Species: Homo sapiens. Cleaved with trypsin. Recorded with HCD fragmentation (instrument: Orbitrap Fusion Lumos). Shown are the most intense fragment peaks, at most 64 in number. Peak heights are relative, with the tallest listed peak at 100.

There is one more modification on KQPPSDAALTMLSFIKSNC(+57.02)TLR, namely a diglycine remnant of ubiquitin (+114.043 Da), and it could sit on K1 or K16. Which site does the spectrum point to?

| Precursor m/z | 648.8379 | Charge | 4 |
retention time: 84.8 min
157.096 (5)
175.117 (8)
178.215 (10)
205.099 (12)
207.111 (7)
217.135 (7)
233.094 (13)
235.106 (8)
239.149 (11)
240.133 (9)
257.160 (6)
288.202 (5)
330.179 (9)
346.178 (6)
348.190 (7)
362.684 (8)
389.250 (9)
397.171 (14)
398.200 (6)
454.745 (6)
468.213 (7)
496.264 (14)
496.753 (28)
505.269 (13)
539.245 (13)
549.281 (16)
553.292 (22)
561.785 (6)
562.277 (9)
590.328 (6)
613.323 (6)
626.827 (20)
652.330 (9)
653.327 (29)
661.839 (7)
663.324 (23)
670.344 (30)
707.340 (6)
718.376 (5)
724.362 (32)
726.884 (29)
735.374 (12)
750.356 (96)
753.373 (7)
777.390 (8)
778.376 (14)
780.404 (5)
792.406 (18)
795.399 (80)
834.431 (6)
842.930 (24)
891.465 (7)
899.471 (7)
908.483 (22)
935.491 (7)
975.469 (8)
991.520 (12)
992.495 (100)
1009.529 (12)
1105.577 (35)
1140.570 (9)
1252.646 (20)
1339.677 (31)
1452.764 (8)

For b7+ at 724.362, b8+ at 795.399 and y7+ at 992.495, K16 gives a match and placement on K1 gives none. The residue carrying it is K16: KQPPSDAALTMLSFIK(+114.04)SNC(+57.02)TLR.

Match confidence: high, 99%
Assigned peaks: y1+ at 175.117, internal TM-CO at 205.099, internal SF-CO at 207.111, internal TM at 233.094, internal SF at 235.106, b2-H2O+ at 239.149, b2-NH3+ at 240.133, b2+ at 257.160, y2+ at 288.202, internal K(+114.04)S at 330.179, internal LTM at 346.178, internal LSF at 348.190, b7++ at 362.684, y3+ at 389.250, internal PPSD at 397.171, b8++ at 398.200, b9++ at 454.745, b10-H2O++ at 496.264, y7++ at 496.753, b10++ at 505.269, internal PPSDAA at 539.245, y4+ at 549.281, y8++ at 553.292, b11-H2O++ at 561.785, internal SFIK(+114.04) at 590.328, y9++ at 626.827, b6+ at 653.327, b13-H2O++ at 661.839, y5+ at 663.324, y10++ at 670.344, b7-NH3+ at 707.340, y11-NH3++ at 718.376, b7+ at 724.362, y11++ at 726.884, y6+ at 750.356, b8-H2O+ at 777.390, b8-NH3+ at 778.376, y12++ at 792.406, b8+ at 795.399, y13++ at 842.930, y14++ at 899.471, b9+ at 908.483, y7-NH3+ at 975.469, b10-H2O+ at 991.520, y7+ at 992.495, b10+ at 1009.529, y8+ at 1105.577, b11+ at 1140.570, y9+ at 1252.646, y10+ at 1339.677, y11+ at 1452.764